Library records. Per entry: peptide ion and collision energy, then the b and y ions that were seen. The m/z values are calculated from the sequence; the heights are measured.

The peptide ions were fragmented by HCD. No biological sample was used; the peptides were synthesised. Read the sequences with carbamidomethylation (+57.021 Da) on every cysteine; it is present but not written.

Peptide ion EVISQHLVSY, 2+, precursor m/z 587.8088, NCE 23
pic 182.081 / 31 y1
pic 229.118 / 26 b2
pic 269.113 / 100 y2
pic 342.202 / 5 b3
pic 347.680 / 1 b6²⁺
pic 368.182 / 3 y3
pic 404.222 / 3 b7²⁺
pic 417.211 / 3 y7²⁺
pic 429.234 / 1 b4
pic 453.756 / 3 b8²⁺
pic 473.753 / 13 y8²⁺
pic 481.266 / 1 y4
pic 497.272 / 4 b9²⁺
pic 523.287 / 1 y9²⁺
pic 557.293 / 1 b5
pic 618.325 / 4 y5
pic 694.352 / 2 b6
pic 746.383 / 3 y6
pic 807.436 / 9 b7
pic 833.415 / 29 y7
pic 906.504 / 43 b8
pic 946.499 / 28 y8
pic 993.536 / 7 b9
pic 1045.568 / 1 y9

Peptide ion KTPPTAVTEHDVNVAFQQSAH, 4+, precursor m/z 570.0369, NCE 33
pic 156.077 / 74 y1
pic 227.114 / 14 y2
pic 230.150 / 11 b2
pic 285.635 / 4 y5²⁺
pic 314.146 / 24 y3
pic 327.203 / 1 b3
pic 359.169 / 12 y6²⁺
pic 394.688 / 1 y7²⁺
pic 398.732 / 2 b8²⁺
pic 424.255 / 1 b4
pic 442.204 / 22 y4
pic 444.222 / 1 y8²⁺
pic 525.303 / 1 b5
pic 531.783 / 2 b10²⁺
pic 561.269 / 8 y15³⁺
pic 569.962 / 2 b16³⁺
pic 570.263 / 64 y5
pic 589.296 / 19 b11²⁺
pic 596.340 / 7 b6
pic 638.830 / 26 b12²⁺
pic 683.333 / 2 y19³⁺
pic 695.409 / 3 b7
pic 695.852 / 100 b13²⁺
pic 717.331 / 50 y6
pic 745.386 / 32 b14²⁺
pic 780.904 / 12 b15²⁺
pic 788.369 / 10 y7
pic 925.499 / 1 b9

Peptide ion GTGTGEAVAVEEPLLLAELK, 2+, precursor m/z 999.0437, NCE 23
pic 147.113 / 3 y1
pic 260.197 / 11 y2
pic 389.239 / 11 y3
pic 460.277 / 20 y4
pic 503.210 / 11 b6
pic 573.361 / 16 y5
pic 574.247 / 11 b7
pic 673.315 / 50 b8
pic 744.352 / 27 b9
pic 843.421 / 41 b10
pic 896.582 / 36 y8
pic 920.009 / 5 y18²⁺
pic 972.463 / 20 b11
pic 1025.624 / 39 y9
pic 1101.506 / 22 b12
pic 1154.667 / 89 y10
pic 1253.735 / 60 y11
pic 1324.772 / 100 y12
pic 1423.841 / 29 y13
pic 1494.878 / 15 y14
pic 1537.811 / 5 b16

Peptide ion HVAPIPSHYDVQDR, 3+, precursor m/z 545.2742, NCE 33
pic 175.119 / 28 y1
pic 203.116 / 1 b4²⁺
pic 237.135 / 97 b2
pic 259.658 / 1 b5²⁺
pic 308.172 / 29 b3
pic 351.700 / 1 b7²⁺
pic 405.224 / 5 b4
pic 418.204 / 6 y3
pic 420.230 / 9 b8²⁺
pic 466.715 / 45 y7²⁺
pic 501.761 / 2 b9²⁺
pic 510.231 / 10 y8²⁺
pic 517.273 / 27 y4
pic 518.309 / 29 b5
pic 558.757 / 100 y9²⁺
pic 608.809 / 1 b11²⁺
pic 615.299 / 6 y10²⁺
pic 632.300 / 29 y5
pic 663.826 / 10 y11²⁺
pic 672.838 / 1 b12²⁺
pic 699.344 / 32 y12²⁺
pic 702.393 / 10 b7
pic 730.352 / 1 b13²⁺
pic 748.878 / 3 y13²⁺
pic 795.363 / 43 y6
pic 839.452 / 1 b8
pic 932.422 / 8 y7
pic 1019.454 / 10 y8
pic 1116.507 / 36 y9
pic 1229.591 / 3 y10
pic 1326.644 / 1 y11

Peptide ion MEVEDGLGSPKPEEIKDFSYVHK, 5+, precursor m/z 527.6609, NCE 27
pic 147.113 / 8 y1
pic 261.090 / 27 b2
pic 284.172 / 8 y2
pic 317.171 / 1 y5²⁺
pic 360.159 / 6 b3
pic 379.541 / 2 y9³⁺
pic 383.240 / 4 y3
pic 448.219 / 3 y7²⁺
pic 489.201 / 6 b4
pic 497.921 / 2 y12³⁺
pic 512.267 / 6 y8²⁺
pic 540.619 / 2 y13³⁺
pic 546.303 / 4 y4
pic 568.809 / 9 y9²⁺
pic 572.970 / 38 y14³⁺
pic 601.981 / 16 y15³⁺
pic 604.228 / 4 b5
pic 620.988 / 100 y16³⁺
pic 633.330 / 4 y10²⁺
pic 633.336 / 4 y5
pic 658.683 / 6 y17³⁺
pic 661.250 / 33 b6
pic 677.690 / 7 y18³⁺
pic 716.032 / 15 y19³⁺
pic 746.378 / 23 y12²⁺
pic 759.046 / 14 y20³⁺
pic 780.404 / 5 y6
pic 858.951 / 6 y14²⁺
pic 895.431 / 10 y7

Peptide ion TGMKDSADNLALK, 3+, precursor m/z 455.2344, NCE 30
pic 147.113 / 100 y1
pic 159.076 / 43 b2
pic 260.197 / 62 y2
pic 290.117 / 4 b3
pic 310.639 / 6 b6²⁺
pic 331.234 / 97 y3
pic 403.671 / 8 b8²⁺
pic 418.212 / 6 b4
pic 444.318 / 47 y4
pic 460.693 / 7 b9²⁺
pic 517.235 / 20 b10²⁺
pic 533.239 / 13 b5
pic 537.793 / 42 y10²⁺
pic 558.361 / 52 y5
pic 603.313 / 17 y11²⁺
pic 620.271 / 36 b6
pic 631.824 / 56 y12²⁺
pic 673.388 / 64 y6
pic 691.308 / 15 b7
pic 744.425 / 14 y7
pic 806.335 / 31 b8
pic 831.457 / 20 y8
pic 920.378 / 28 b9
pic 946.484 / 47 y9
pic 1074.579 / 9 y10